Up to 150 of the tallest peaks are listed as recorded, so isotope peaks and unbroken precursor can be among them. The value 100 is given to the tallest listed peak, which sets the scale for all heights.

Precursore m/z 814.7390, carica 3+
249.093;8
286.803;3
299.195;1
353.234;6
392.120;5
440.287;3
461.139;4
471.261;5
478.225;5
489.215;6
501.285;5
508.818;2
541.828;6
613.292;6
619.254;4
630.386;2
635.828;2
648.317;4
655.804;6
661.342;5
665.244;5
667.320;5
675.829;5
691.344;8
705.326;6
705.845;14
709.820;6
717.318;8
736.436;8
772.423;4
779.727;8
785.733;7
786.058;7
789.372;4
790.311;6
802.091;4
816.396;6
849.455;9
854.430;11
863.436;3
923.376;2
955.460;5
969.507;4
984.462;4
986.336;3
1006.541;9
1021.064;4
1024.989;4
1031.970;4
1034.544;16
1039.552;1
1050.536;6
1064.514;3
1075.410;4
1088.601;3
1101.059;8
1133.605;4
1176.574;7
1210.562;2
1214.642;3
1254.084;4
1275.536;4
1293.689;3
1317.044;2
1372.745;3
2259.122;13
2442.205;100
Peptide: SPGTYMDGLLHHVSVISDTSGLR
Match confidence: 90%
Modifications: none | Molecular formula: C105H168N30O35S | Theoretical neutral mass: 2441.2009 Da | Error: -2.3 ppm | Explained intensity: 36% | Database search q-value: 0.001 | Species: Mus musculus | Observed mass: 2441.195 Da
Explained peaks: y(10) at 1034.544, y(11) at 1133.605, y(19)++ at 1050.536, y(20)++ at 1101.059, y(22)+++ at 785.733, b(16)++ at 854.430, b(18)++ at 955.460, b(6)-H2O at 619.254, precursor at 2442.205

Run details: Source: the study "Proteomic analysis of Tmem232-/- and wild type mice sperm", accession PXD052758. The biological material was derived from Mus musculus. Experimental condition: material: sperm from caudal epididymis; time: 8 weeks old; multiplexed genotypes: Tmem232 knockout and wild type. The peptides come from proteins digested with trypsin. The mass spectrometer was timsTOF Pro. Fragment peaks have been charge-reduced to 1+ wherever their charge could be determined.